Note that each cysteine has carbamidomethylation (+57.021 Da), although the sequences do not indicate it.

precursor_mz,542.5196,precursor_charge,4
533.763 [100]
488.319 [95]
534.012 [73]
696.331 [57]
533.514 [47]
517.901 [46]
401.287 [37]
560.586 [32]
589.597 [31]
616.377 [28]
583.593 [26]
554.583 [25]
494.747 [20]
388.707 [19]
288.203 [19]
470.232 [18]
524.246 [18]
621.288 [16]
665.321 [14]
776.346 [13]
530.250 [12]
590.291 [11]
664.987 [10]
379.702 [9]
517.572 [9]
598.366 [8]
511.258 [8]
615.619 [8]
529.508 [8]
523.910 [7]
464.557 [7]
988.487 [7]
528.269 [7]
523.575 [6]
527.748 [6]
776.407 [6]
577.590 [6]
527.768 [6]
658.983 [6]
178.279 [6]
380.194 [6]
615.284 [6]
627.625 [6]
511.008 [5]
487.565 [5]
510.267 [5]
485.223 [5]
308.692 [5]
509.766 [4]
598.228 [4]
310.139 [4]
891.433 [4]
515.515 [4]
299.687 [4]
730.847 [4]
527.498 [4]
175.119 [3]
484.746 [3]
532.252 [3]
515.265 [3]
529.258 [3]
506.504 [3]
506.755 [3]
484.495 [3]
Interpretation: GVFHM[+15.9949]PHFIPPDCQSLLR (almost certain)
Mods: oxidation on M5 | Formula: C98H147N27O25S2 | Calculated mass: 2166.0503 Da | Precursor error: -0.5 ppm | Intensity explained: 51% | Residues the ladder does not order: G1-F8, I9-P10
Interpreted peaks:
175.119	y1
288.203	y2
299.687	y5-H2O++
308.692	y5++
310.139	internal PPD
379.702	y6-H2O++
380.194	y6-NH3++
388.707	y6++
401.287	y3
464.557	b12+++
485.223	b8++
488.319	y4
494.747	y8++
517.901	b13+++
560.586	b14+++
589.597	b15+++
590.291	b10++
598.228	internal PPDCQ
598.366	y5-H2O
616.377	y5
664.987	b17+++
665.321	b17+++ iso1
696.331	b12++
776.346	b13++
776.407	y6
891.433	y7
988.487	y8

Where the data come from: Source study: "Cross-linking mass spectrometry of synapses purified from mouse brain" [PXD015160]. Sample origin: Mus musculus. Sample conditions: material: hippocampal synaptosomes; treatment: DSSO cross-linking. Proteins were digested with trypsin. The fragmentation method was CID, and the measurements were made on LTQ Orbitrap.